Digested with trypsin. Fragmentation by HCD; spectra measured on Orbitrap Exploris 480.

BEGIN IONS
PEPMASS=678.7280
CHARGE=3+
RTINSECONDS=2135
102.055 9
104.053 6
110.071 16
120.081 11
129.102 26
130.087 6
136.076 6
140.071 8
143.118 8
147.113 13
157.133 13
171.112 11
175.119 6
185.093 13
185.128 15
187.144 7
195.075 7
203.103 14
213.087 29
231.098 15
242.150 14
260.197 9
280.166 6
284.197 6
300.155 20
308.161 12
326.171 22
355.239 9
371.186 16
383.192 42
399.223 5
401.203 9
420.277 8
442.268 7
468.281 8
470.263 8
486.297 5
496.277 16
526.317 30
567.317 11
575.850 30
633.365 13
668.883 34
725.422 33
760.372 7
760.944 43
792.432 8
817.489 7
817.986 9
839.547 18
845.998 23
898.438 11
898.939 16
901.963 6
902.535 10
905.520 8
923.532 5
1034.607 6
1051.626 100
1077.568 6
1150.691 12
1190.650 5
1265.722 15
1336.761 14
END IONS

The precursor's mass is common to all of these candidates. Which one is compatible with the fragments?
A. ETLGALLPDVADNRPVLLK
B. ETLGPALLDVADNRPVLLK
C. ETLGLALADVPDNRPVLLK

Final answer: C, ETLGLALADVPDNRPVLLK. b and y ion matches: 13 for A, 10 for B and 20 for C.

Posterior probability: 99%
Matched peaks: {"102.055": "a1", "129.102": "y1-H2O", "130.087": "y1-NH3", "143.118": "internal LG-CO", "147.113": "y1", "157.133": "internal LA-CO", "171.112": "internal LG", "185.128": "internal LA", "187.144": "y3^2", "203.103": "a2", "213.087": "b2-H2O", "231.098": "b2", "242.150": "internal GLA", "260.197": "y2", "284.197": "internal LGL", "300.155": "internal LAD", "326.171": "b3-H2O", "383.192": "b4-H2O", "399.223": "internal LADV", "401.203": "b4", "420.277": "y7^2", "496.277": "b5-H2O", "526.317": "y9^2", "567.317": "b6-H2O", "575.850": "y10^2", "633.365": "y11^2", "668.883": "y12^2", "725.422": "y13^2", "760.944": "y14^2", "817.489": "y15^2", "817.986": "y15^2 13C", "839.547": "y7", "845.998": "y16^2", "902.535": "y17^2", "1034.607": "y9-NH3", "1051.626": "y9", "1150.691": "y10", "1265.722": "y11", "1336.761": "y12"}